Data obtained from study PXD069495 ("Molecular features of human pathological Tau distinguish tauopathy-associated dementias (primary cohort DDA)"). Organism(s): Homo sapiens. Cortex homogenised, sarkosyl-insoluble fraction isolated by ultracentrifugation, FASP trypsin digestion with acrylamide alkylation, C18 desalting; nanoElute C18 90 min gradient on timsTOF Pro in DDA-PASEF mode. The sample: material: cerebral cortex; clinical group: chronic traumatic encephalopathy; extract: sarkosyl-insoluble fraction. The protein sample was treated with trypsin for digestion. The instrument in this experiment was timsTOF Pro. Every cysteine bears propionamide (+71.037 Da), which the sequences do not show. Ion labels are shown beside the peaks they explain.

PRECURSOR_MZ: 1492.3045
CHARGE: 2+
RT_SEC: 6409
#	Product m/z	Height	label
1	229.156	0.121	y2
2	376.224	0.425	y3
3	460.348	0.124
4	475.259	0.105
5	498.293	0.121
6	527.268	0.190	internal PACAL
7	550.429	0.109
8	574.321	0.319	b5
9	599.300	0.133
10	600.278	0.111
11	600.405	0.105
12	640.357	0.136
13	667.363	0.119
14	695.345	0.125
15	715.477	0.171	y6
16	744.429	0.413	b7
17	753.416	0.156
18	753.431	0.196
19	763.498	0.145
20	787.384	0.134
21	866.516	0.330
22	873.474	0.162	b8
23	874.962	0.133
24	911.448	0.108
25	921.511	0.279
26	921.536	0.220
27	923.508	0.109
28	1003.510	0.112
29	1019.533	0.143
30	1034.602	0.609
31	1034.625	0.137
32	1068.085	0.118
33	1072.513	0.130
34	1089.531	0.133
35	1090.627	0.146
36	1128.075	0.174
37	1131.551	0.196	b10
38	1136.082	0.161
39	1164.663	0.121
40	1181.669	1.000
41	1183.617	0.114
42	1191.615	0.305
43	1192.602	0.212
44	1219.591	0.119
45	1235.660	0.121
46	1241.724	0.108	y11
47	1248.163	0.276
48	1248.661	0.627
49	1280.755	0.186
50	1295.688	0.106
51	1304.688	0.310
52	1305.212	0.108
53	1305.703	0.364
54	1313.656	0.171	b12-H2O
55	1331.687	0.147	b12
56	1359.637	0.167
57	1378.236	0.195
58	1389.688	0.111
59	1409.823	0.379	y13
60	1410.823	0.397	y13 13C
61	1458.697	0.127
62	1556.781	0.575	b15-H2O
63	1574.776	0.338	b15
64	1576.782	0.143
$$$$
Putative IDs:
1) FVDVLGLEEESLGSVPAPACALLLLFPL, fairly confident
PTMs: only the fixed ones | Elemental formula: C140H223N29O40S | Calculated monoisotopic mass: 2982.6028 Da | Mass error: -2.8 ppm | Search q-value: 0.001 | Species: Homo sapiens | Measured neutral mass: 2982.594 Da